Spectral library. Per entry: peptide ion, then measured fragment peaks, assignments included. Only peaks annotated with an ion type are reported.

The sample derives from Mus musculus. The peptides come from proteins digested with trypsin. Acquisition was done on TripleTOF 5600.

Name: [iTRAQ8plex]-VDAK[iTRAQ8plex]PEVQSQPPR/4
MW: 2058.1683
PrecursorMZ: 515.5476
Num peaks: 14
175.1181 542 y1
255.1434 386 y2-NH3
305.2118 348 intact tag
352.1991 591 y3-NH3
369.2237 714 y3
404.2799 447 b1
511.8215 649 b4++
519.3051 999 b2
584.3158 713 y5
590.3400 313 b3
712.3725 468 y6
940.4926 264 y8
1037.5393 305 y9
1248.7339 275 b6
Chance of being right: 0.99

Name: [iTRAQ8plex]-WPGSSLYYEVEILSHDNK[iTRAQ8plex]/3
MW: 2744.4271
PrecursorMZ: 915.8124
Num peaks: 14
136.0766 865 imm(Y)
305.2091 532 intact tag
451.3099 532 y1
491.2851 999 b1
565.3527 732 y2
817.4427 599 y4
907.4491 284 y12++
932.5122 501 b6
1017.5447 350 y6
1095.5684 568 b7
1128.0706 400 y17++
1258.6439 334 b8
1387.6848 333 b9
1487.7742 352 y10
Chance of being right: 0.99